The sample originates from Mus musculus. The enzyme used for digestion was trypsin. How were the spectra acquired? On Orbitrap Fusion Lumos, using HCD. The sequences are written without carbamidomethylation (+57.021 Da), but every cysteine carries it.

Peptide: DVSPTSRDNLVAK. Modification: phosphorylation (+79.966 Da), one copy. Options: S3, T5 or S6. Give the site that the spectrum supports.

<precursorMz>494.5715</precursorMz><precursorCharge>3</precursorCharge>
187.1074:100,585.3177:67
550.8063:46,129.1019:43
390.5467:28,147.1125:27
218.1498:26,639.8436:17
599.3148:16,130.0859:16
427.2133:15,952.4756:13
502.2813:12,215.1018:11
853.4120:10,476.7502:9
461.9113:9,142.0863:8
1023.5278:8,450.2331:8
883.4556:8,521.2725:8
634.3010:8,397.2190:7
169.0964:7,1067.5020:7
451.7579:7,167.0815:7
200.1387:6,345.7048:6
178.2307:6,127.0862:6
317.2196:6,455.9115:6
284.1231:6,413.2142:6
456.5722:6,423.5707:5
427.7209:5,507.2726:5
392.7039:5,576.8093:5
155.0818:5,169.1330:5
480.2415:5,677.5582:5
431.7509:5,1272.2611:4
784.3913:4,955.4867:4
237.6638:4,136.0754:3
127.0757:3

y9^2 at 502.2813 and y10^2 at 550.8063: consistent with S3, not with T5. The site that agrees with y8^2 at 451.7579, y9^2 at 502.2813 and y10^2 at 550.8063 is S3 and not S6. DVS[+79.9663]PTSRDNLVAK, with S3 as the site.

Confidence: 99%
Identified fragments: 129.1019 = y1-18, 130.0859 = y1-17, 147.1125 = y1, 187.1074 = a2, 200.1387 = y2-18, 215.1018 = b2, 218.1498 = y2, 284.1231 = b3-98, 317.2196 = y3, 451.7579 = y8^2, 461.9113 = precursor-98^3, 502.2813 = y9^2, 550.8063 = y10^2, 585.3177 = y11-98^2, 634.3010 = y11^2, 1067.5020 = b10-98